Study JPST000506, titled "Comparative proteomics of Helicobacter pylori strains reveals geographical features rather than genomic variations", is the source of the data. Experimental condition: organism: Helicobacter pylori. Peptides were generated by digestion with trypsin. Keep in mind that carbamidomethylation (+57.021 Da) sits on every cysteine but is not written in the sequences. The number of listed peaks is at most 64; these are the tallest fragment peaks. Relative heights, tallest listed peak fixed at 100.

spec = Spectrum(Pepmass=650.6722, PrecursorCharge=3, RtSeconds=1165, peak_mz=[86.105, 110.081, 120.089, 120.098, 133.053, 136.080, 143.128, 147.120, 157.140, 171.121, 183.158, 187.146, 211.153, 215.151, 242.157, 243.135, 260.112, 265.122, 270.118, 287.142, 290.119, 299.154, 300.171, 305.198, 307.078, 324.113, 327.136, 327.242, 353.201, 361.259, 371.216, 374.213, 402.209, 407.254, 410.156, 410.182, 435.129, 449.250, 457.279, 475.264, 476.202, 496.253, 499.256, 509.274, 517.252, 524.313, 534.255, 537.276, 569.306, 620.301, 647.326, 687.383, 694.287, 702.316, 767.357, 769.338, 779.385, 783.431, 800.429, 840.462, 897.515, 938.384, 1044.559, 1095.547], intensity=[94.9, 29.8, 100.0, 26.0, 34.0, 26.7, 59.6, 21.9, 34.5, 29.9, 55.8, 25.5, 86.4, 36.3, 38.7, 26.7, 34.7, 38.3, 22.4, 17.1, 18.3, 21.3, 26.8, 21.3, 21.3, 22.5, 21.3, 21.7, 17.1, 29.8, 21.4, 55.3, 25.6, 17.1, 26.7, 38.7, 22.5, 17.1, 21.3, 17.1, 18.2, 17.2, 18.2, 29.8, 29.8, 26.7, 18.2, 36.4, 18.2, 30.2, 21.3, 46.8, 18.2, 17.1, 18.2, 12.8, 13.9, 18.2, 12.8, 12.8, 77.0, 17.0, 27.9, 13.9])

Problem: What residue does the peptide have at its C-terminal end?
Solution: Lysine (K)

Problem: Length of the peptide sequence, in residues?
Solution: Number of residues: 16.

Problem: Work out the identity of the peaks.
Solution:
361.259  y3+ +TIK
524.313  y4+ +Y
687.383  y5+ +Y
800.429  y6+ +L
897.515  y7+ +P
449.250  y7++
1044.559  y8+ +F
242.157  b3+ +ALG
647.326  b6+ +IEY
783.431  y6-NH3+
157.140  a2+

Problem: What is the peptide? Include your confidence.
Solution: ALGIEYCVFPLYYTIK
Conf.: 99%

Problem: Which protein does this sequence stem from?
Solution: Glycosyltransferase family 8 protein (F7218_06430, A0A7K1P199, Helicobacter pylori), residues 209 to 224.

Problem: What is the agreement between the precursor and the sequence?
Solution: theoretical_mz=650.6742; error=-3.1 ppm.